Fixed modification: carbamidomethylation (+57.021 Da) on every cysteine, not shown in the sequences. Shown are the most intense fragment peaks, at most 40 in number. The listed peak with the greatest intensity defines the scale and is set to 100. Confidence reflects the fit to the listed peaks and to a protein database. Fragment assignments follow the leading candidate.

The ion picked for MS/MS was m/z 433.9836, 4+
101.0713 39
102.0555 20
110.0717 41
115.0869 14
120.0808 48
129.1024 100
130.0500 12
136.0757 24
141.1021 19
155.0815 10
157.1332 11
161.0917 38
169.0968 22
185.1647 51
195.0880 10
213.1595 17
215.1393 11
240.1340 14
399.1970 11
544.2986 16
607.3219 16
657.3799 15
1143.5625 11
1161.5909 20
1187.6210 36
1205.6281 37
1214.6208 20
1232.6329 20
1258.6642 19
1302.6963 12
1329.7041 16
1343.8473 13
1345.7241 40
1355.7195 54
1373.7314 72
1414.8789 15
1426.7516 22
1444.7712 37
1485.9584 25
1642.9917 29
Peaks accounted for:
161.0917 → y2 +AA
213.1595 → b2 +VL
544.2986 → b5 +GHH
657.3799 → b6 +L
1302.6963 → b12
1373.7314 → b13 +A
1444.7712 → b14 +A
1187.6210 → b11-H2O
1355.7195 → b13-H2O
1426.7516 → b14-H2O
185.1647 → a2
141.1021 → internal PA-CO
169.0968 → internal PA
195.0880 → internal GH
240.1340 → internal PAA
101.0713 → Q immonium
110.0717 → H immonium
120.0808 → F immonium
Likeliest peptide: VLGHHLGKDFTPAAQAA (prob. 0.99)
Precursor mass error: -0.2 ppm | Intensity explained: 53% | Bond coverage: 7 of 16 | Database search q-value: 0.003 | Precursor neutral mass: 1731.905 Da | Stretches of unproven order: V1-L2, G3-H5, G7-P12

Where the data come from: Species sampled: Mus musculus. Peptidomics of mouse enteroendocrine cells (FACS-purified NeuroD1/YFP-positive cells), gastrointestinal tissue and primary intestinal culture supernatants to identify novel gut-derived peptides. Designs include regional comparison along the gut, basal versus forskolin/IBMX/glucose-stimulated secretion, and lean versus high fat diet-fed mice. Selected candidate peptides were then tested in vivo for effects on glucose tolerance. Which protease was used? None; the peptides were measured undigested. MS used: Q Exactive.